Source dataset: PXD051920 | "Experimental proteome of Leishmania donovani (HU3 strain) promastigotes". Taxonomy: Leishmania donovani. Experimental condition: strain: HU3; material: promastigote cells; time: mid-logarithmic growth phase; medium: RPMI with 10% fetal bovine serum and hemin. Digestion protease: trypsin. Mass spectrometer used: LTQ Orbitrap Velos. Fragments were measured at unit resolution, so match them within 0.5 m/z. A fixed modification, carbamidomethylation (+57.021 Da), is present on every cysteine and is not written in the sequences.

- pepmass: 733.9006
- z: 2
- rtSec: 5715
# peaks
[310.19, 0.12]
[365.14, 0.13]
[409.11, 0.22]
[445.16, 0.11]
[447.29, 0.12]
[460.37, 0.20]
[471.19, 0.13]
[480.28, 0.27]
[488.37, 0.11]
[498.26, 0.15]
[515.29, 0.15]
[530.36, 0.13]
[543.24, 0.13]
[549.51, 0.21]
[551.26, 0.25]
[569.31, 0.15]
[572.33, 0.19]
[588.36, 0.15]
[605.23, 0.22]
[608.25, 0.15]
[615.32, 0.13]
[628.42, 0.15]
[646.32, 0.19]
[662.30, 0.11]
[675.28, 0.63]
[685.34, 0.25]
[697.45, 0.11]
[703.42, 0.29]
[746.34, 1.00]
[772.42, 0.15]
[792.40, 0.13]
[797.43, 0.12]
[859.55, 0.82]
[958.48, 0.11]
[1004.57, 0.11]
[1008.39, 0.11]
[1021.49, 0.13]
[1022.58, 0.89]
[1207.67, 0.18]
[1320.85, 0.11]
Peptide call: ASTGQYIASQTVLK (prob. 99%)
Monoisotopic mass: 1465.7777 Da
Bond coverage: 7 of 13
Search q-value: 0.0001
Protein: Proteasome subunit beta (CGC20_29060, A0A3Q8IIY4)
Residues: 119-132
Species: Leishmania donovani
Residues the ladder does not order: A1-T3, G4-Q5, T11-K14
Peak identities: b5 (445.16); y4 (460.37); y5 (588.36); b6 (608.25); y6 (675.28); b7-H2O (703.42); y7 (746.34); b8 (792.40); y8 (859.55); y9-H2O (1004.57); y9 (1022.58); y11 (1207.67)